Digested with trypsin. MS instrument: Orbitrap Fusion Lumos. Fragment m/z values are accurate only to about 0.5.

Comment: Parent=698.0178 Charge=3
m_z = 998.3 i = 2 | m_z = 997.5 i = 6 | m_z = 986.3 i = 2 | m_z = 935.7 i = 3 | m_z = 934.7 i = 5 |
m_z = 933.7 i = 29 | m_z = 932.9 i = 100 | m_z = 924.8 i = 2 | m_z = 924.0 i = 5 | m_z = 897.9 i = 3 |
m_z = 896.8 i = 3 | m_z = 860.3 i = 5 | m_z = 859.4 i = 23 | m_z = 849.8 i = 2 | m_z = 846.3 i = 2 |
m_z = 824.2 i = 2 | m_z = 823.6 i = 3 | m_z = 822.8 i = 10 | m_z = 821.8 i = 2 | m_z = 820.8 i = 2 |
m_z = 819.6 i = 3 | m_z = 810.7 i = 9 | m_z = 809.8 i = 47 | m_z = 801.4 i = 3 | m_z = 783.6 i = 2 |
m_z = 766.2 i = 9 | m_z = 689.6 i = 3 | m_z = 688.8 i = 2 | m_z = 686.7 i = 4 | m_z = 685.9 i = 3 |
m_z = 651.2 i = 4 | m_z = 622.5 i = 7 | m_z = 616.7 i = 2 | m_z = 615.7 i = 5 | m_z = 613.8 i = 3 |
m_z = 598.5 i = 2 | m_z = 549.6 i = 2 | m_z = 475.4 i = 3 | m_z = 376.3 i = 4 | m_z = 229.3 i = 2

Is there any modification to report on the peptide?
No reportable modification.

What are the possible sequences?
VEFVSETAGLYLADDGHLR
How sure: 99%

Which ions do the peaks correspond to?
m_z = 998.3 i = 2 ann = n/a | m_z = 997.5 i = 6 ann = n/a | m_z = 986.3 i = 2 ann = n/a | m_z = 935.7 i = 3 ann = n/a | m_z = 934.7 i = 5 ann = n/a |
m_z = 933.7 i = 29 ann = n/a | m_z = 932.9 i = 100 ann = y17^2 | m_z = 924.8 i = 2 ann = n/a | m_z = 924.0 i = 5 ann = n/a | m_z = 897.9 i = 3 ann = n/a |
m_z = 896.8 i = 3 ann = n/a | m_z = 860.3 i = 5 ann = n/a | m_z = 859.4 i = 23 ann = y16^2 | m_z = 849.8 i = 2 ann = n/a | m_z = 846.3 i = 2 ann = n/a |
m_z = 824.2 i = 2 ann = n/a | m_z = 823.6 i = 3 ann = n/a | m_z = 822.8 i = 10 ann = n/a | m_z = 821.8 i = 2 ann = n/a | m_z = 820.8 i = 2 ann = n/a |
m_z = 819.6 i = 3 ann = n/a | m_z = 810.7 i = 9 ann = n/a | m_z = 809.8 i = 47 ann = y15^2 | m_z = 801.4 i = 3 ann = n/a | m_z = 783.6 i = 2 ann = n/a |
m_z = 766.2 i = 9 ann = y14^2 or y7-17 | m_z = 689.6 i = 3 ann = n/a | m_z = 688.8 i = 2 ann = n/a | m_z = 686.7 i = 4 ann = n/a | m_z = 685.9 i = 3 ann = n/a |
m_z = 651.2 i = 4 ann = n/a | m_z = 622.5 i = 7 ann = n/a | m_z = 616.7 i = 2 ann = n/a | m_z = 615.7 i = 5 ann = n/a | m_z = 613.8 i = 3 ann = n/a |
m_z = 598.5 i = 2 ann = n/a | m_z = 549.6 i = 2 ann = n/a | m_z = 475.4 i = 3 ann = b4 | m_z = 376.3 i = 4 ann = b3 | m_z = 229.3 i = 2 ann = b2

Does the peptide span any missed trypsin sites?
Zero missed sites.